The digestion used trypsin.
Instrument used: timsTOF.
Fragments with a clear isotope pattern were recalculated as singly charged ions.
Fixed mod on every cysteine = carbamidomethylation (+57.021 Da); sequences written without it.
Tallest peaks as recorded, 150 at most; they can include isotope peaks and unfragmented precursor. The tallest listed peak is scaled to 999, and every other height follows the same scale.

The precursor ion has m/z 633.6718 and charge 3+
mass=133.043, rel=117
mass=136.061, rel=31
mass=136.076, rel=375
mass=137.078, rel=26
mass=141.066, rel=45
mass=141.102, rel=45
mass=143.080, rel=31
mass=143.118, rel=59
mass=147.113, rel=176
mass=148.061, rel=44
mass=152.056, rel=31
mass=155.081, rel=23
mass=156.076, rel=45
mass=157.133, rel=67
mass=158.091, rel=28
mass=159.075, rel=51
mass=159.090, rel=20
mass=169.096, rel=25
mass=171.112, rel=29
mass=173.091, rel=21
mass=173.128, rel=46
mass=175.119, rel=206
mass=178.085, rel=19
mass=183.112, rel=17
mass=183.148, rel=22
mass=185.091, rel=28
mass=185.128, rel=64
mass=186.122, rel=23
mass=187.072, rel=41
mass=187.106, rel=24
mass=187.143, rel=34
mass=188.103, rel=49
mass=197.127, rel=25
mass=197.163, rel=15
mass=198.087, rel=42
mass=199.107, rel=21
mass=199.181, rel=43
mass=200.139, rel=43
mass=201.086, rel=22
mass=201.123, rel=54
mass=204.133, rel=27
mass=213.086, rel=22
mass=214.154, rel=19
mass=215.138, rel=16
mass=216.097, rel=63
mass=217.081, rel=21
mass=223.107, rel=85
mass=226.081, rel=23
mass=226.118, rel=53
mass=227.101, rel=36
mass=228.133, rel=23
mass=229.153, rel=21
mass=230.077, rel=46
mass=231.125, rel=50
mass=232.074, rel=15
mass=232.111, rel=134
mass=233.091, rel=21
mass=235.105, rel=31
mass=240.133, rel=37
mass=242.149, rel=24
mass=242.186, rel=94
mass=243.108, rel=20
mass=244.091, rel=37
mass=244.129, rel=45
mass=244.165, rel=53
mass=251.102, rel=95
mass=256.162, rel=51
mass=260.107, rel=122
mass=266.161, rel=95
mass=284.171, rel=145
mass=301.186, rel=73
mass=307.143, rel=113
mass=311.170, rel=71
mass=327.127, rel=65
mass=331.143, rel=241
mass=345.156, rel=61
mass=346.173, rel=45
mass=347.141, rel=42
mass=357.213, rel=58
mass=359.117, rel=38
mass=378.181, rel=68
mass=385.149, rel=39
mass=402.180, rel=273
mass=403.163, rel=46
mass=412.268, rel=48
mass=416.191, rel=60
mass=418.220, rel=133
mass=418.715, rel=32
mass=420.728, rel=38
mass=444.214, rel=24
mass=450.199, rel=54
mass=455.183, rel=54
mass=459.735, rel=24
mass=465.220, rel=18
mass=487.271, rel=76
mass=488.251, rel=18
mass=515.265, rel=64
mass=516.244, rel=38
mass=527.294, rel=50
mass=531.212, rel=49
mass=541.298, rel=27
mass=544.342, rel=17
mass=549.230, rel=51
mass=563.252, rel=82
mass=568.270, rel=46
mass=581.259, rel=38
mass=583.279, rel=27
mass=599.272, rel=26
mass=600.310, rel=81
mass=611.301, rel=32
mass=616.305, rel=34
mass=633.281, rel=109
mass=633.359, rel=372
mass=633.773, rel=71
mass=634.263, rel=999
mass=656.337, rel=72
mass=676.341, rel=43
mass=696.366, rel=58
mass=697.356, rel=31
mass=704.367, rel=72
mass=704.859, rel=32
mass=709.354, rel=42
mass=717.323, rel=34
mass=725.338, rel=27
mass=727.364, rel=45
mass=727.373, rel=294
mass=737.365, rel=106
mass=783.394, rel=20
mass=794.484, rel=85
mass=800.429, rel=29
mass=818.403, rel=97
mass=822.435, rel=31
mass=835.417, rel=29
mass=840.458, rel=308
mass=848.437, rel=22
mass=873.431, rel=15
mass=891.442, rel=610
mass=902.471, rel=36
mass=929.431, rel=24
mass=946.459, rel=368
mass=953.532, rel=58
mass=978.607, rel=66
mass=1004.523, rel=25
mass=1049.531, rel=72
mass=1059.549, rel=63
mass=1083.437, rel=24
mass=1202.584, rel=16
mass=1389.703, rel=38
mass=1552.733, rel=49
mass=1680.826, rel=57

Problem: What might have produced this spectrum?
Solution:
* YSLKPNDQILAEDKHK (99%)

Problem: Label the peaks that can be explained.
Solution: 136.076 is imm. Y; 137.078 is imm. Y 13C; 147.113 is y1; 223.107 is a2; 233.091 is b2-H2O; 251.102 is b2; 266.161 is y2-H2O; 284.171 is y2; 346.173 is b3-H2O; 412.268 is y3; 420.728 is y7++; 465.220 is b8-NH3++; 527.294 is y4; 541.298 is y9++; 568.270 is internal-PNDQI; 656.337 is y5; 704.367 is y12++; 709.354 is y6-H2O; 727.373 is y6; 818.403 is b7; 840.458 is y7; 929.431 is b8-NH3; 946.459 is b8; 953.532 is y8; 1059.549 is b9; 1389.703 is y12-H2O

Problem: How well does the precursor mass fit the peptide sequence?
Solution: Since the calculated m/z is 633.6705, the error works out to +2.0 ppm.